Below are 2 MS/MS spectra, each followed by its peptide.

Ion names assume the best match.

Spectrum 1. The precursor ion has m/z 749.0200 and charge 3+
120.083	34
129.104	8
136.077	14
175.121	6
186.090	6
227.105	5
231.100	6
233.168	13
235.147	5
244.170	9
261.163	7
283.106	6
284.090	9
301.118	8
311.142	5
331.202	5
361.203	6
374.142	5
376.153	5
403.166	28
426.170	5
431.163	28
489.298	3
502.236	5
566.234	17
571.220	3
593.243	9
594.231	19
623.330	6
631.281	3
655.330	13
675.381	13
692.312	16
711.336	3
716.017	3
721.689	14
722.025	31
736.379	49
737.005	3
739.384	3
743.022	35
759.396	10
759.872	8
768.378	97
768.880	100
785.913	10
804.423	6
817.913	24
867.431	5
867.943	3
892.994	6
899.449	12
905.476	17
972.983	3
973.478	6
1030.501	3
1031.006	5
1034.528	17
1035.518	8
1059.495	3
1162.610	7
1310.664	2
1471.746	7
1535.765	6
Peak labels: y1 +R at 175.121 | y2 +W at 361.203 | y3 +K at 489.298 | y4 +W at 675.381 | y5 +E at 804.423 | y6 +T at 905.476 | y7 +E at 1034.528 | y8 +K at 1162.610 | y9(2+) +M[Oxidation] at 655.330 | y11 +PE at 1535.765 | y11(2+) at 768.378 | y12(2+) +V at 817.913 | y13(2+) +Y at 899.449 | y14(2+) +F at 972.983 | y15(2+) +D at 1030.501 | b2 +QG at 186.090 | b3 +D at 301.118 | y9-CH4SO(2+) at 623.330 | y10-NH3(2+) at 711.336 | y11-CH4SO at 1471.746 | y11-CH4SO(2+) at 736.379 | y11-NH3(2+) at 759.872 | y12-CH4SO(2+) at 785.913 | b3-H2O at 283.106 | b3-NH3 at 284.090 | b4-NH3 at 431.163 | b5-H2O at 593.243 | b5-NH3 at 594.231 | b6-H2O at 692.312 | precursor-H2O(3+) at 743.022 | PE internal at 227.105 | ET internal at 231.100 | FY internal at 311.142 | PEM[Oxidation] internal at 374.142 | DFY internal at 426.170 | PEM[Oxidation]K internal at 502.236 | PEM[Oxidation]KE internal at 631.281 | imm(F) at 120.083 | imm(Y) at 136.077 | y11(2+) M+1 at 768.880 | y14(2+) M+1 at 973.478 | y15(2+) M+1 at 1031.006
Peptide candidates:
1. QGDFYVPEM[Oxidation]KETEWKWR - 0.99
Modifications: oxidation on M9
Cleavages seen: 14 of 16
Measured neutral mass: 2244.038 Da

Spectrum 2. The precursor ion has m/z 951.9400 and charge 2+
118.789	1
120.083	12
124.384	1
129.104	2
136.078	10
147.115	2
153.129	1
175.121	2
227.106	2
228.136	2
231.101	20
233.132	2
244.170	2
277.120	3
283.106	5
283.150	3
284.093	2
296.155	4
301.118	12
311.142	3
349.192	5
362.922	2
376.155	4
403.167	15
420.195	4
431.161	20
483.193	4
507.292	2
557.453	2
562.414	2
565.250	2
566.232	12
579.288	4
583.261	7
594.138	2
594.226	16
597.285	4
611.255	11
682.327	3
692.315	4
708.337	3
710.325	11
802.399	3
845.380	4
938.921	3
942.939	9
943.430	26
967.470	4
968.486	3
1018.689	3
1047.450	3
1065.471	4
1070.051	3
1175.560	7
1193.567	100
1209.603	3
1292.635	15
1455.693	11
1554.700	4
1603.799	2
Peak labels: y1 +K at 147.115 | y2 +W[Oxidation] at 349.192 | y4 +TE at 579.288 | y7 +MKE at 967.470 | y9 +PE at 1193.567 | y9(2+) at 597.285 | y10 +V at 1292.635 | y11 +Y at 1455.693 | b3 +QGD at 301.118 | b5 +FY at 611.255 | b6 +V at 710.325 | b13 at 1554.700 | y1-H2O at 129.104 | y9-H2O at 1175.560 | b3-H2O at 283.106 | b3-NH3 at 284.093 | b4-NH3 at 431.161 | b5-NH3 at 594.226 | b6-H2O at 692.315 | a5 at 583.261 | a6 at 682.327 | precursor-H2O(2+) at 942.939 | precursor-NH3(2+) at 943.430 | PE internal at 227.106 | ET internal at 231.101 | FY-CO internal at 283.150 | FY internal at 311.142 | GDFY internal at 483.193 | imm(F) at 120.083 | imm(Y) at 136.078
Peptide candidates:
1. QGDFYVPEMKETEW[Oxidation]K - 0.95
Modifications: oxidation on W14
Cleavages seen: 8 of 14
Measured neutral mass: 1901.865 Da

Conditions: Organism of origin: Homo sapiens. Digestion: trypsin. Peptides were fragmented with HCD.